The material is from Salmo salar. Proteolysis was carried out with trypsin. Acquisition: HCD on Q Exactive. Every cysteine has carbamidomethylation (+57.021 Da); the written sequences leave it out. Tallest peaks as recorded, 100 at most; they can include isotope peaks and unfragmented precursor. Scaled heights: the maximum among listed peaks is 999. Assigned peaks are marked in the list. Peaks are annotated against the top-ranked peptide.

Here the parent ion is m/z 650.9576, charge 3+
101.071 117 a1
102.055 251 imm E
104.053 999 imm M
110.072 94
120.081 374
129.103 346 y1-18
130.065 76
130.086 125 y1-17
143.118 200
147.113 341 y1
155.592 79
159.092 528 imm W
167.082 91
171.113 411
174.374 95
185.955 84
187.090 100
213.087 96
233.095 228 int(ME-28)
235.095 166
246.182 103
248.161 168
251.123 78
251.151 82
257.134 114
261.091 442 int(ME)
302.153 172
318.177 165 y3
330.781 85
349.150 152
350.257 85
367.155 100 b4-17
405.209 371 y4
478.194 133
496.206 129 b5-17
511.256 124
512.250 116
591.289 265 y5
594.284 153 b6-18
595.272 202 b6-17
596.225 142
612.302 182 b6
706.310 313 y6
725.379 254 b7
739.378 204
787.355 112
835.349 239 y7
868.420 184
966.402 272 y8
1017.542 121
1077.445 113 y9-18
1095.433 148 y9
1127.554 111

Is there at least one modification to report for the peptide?
Nope.

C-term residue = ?
K (lysine).

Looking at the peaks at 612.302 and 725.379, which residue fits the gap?
A difference of 113.077 is observed; it matches leucine or isoleucine (L/I), residue mass 113.084.

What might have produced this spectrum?
* QGPTEVLMEMEDWSGNK (0.99)

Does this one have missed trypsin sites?
Count: 0.

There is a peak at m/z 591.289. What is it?
It is y5 at m/z 591.289: the last 5 residues (WSGNK), charge 1+.